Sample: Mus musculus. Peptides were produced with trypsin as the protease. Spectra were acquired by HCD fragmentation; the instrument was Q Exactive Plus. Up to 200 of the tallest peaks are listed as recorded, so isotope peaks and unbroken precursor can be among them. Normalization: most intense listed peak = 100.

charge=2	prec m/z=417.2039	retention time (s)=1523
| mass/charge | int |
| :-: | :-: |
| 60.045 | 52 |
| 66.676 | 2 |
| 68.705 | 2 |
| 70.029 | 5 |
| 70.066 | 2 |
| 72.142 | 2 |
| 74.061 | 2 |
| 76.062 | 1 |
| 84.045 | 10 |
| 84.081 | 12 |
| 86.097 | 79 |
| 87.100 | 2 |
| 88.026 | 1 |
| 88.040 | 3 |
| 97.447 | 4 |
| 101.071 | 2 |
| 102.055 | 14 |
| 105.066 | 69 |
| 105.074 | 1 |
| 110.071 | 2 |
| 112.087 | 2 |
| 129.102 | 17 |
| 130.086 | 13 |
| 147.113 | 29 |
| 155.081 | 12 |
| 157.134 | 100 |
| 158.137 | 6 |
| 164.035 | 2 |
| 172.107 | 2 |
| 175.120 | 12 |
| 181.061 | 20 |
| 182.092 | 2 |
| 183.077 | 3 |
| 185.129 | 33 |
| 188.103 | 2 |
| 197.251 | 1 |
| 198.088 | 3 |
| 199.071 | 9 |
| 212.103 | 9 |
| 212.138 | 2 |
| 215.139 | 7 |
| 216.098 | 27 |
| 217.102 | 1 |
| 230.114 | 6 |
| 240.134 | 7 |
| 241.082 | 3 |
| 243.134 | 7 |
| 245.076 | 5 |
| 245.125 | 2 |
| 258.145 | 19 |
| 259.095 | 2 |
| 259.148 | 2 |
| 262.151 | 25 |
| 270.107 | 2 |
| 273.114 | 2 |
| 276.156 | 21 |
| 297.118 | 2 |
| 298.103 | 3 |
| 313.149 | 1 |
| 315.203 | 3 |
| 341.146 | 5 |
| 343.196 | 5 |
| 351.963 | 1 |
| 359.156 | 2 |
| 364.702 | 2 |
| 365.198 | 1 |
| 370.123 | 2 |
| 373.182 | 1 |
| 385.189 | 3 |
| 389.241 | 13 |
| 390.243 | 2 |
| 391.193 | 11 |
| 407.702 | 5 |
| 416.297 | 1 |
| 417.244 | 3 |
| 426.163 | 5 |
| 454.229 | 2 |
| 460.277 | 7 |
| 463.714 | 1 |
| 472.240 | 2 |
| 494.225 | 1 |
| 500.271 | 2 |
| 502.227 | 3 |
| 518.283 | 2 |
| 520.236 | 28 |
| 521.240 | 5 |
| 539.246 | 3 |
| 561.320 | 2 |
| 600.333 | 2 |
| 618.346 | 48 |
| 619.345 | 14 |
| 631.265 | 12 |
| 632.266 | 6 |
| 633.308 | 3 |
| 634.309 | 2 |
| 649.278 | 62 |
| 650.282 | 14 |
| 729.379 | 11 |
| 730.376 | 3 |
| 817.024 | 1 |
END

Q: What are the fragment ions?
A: 175.120: y1 +R | 262.151: y2 +S | 391.193: y3 +E | 520.236: y4 +E | 649.278: y5 +E | 185.129: b2 +AL | 245.125: y2-NH3 | 373.182: y3-H2O | 502.227: y4-H2O | 631.265: y5-H2O | 157.134: a2 | 60.045: imm. S | 84.045: imm. E-H2O | 86.097: imm. L/I | 102.055: imm. E | 112.087: imm. R-NH3 | 87.100: imm. L/I M+1 | 158.137: a2 M+1 | 521.240: y4 M+1 | 632.266: y5-H2O M+1 | 650.282: y5 M+1

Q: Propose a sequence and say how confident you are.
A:
- ALEEESR (98%)

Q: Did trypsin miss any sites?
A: No, none.

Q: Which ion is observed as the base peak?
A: Ion a2 is the peak at m/z 157.134: the first 2 residues (AL), charge 1+, minus CO.

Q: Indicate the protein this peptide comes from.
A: SWI/SNF-related matrix-associated actin-dependent regulator of chromatin subfamily E member 1 (Smarce1, O54941), residues 152 to 158 (shared; other genes: 1).